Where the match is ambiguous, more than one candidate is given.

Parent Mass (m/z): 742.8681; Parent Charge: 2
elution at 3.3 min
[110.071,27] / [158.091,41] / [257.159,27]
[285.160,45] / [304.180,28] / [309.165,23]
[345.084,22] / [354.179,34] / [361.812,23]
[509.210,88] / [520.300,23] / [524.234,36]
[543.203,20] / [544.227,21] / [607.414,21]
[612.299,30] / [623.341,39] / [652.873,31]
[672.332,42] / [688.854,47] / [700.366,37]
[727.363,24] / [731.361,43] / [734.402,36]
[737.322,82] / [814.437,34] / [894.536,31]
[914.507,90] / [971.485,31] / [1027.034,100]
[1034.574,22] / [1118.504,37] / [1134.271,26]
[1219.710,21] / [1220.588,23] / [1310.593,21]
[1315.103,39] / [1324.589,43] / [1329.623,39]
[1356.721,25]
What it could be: {"[+304.2071]-SGALDLDSC[+57.0215]SR": 0.90}
Mods: a TMTpro tag on the N-terminus and carbamidomethylation on C9
Elemental formula: C53[13C]7H102N16[15N]2O23S
Error: -3.0 ppm
Cleavages seen: 3 of 10
From protein: Myogenesis-regulating glycosidase (MYORG, Q6NSJ0)
Location: 117-127
Taxon: Homo sapiens
Precursor neutral mass: 1483.722 Da
Fragment assignments: 158.091 y1-17; 509.210 y4; 520.300 b3; 737.322 y6

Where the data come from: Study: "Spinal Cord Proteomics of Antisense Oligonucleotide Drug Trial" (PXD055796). The biological source of the sample is Homo sapiens. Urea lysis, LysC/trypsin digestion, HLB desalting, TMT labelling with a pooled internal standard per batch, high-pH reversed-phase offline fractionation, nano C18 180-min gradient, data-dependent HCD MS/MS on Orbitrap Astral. Enzymatic digestion was performed using trypsin. Fragmentation by HCD; spectra measured on Orbitrap Astral.